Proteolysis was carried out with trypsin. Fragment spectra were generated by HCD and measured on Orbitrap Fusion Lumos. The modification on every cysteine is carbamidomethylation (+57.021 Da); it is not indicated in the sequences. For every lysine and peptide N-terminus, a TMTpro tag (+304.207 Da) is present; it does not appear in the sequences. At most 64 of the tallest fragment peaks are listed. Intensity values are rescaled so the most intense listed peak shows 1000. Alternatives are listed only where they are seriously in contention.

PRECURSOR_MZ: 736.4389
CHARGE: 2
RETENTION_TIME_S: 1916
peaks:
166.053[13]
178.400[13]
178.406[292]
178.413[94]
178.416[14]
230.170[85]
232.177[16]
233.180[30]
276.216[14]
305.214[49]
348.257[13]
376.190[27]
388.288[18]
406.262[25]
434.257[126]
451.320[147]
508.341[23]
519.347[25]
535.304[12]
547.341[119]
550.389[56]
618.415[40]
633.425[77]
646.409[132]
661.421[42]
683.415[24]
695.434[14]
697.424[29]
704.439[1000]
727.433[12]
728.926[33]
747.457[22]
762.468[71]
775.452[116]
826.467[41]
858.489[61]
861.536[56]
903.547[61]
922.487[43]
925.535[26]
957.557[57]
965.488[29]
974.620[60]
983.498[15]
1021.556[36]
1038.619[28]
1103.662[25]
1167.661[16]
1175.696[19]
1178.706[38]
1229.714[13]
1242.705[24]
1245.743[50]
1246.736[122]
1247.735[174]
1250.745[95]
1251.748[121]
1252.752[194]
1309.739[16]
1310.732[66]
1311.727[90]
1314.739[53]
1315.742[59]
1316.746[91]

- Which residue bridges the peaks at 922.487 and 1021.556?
  The separation is 99.069, consistent with valine (V) at residue mass 99.068.

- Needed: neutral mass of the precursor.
  The m/z less the proton mass (1.00728), all multiplied by 2, is 1470.863 Da.

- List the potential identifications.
  ELVEM[Oxidation]VK (confidence 0.99)

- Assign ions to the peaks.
  p-64^2 = 704.44, y1 = 451.32, b3 = 646.41, b1 = 434.26, b2 = 547.34, b4 = 775.45, y3-64 = 633.43, y4-64 = 762.47, b5-64 = 858.49, y6-64 = 974.62, b6-64 = 957.56, y5-64 = 861.54, y2 = 550.39, intact tag = 305.21, b5 = 922.49, y4 = 826.47, a3 = 618.42, b6 = 1021.56, y3 = 697.42, y6 = 1038.62, y5 = 925.54, a1 = 406.26, a2 = 519.35, a4 = 747.46, p-18^2 = 727.43

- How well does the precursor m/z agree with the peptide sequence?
  Theory gives m/z 736.4379; the error is then +1.3 ppm.